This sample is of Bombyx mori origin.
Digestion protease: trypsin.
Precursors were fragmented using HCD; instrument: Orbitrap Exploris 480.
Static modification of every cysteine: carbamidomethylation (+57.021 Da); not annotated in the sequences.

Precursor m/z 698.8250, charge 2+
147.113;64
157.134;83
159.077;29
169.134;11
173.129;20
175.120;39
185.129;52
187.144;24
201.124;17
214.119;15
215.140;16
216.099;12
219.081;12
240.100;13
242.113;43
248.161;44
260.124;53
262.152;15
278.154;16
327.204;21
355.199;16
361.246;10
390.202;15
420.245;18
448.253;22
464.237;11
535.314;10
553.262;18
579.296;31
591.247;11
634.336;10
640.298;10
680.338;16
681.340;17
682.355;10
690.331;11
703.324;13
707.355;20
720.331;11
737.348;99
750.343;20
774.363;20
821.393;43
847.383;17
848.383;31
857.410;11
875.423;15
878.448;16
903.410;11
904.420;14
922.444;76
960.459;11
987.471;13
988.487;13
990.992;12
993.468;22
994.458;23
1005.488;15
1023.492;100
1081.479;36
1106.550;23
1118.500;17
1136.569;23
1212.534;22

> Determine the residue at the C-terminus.
Lysine, symbol K.

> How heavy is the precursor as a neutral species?
First m/z − 1.00728, then × 2: 1395.635 Da.

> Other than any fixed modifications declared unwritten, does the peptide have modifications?
None to report.

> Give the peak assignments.
y1 +K at 147.113; y3 +NE at 390.202; y4 +Y at 553.262; y5 +S at 640.298; y6 +P at 737.348; y8 +EQ at 994.458; y9 +S at 1081.479; y10 +M at 1212.534; b2 +AL at 185.129; y6-17 at 720.331; y7-17 at 848.383; a2 at 157.134

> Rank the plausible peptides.
#1 ALMSEQPSYNEK - confident

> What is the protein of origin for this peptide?
Egg-specific protein (693022, Q17219), residues 336 to 347.

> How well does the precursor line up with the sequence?
+1.0 ppm, based on a calculated m/z of 698.8243.

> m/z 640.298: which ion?
The signal at m/z 640.298 is annotated y5: the last 5 residues (SYNEK), charge 1+.

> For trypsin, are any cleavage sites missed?
Zero missed sites.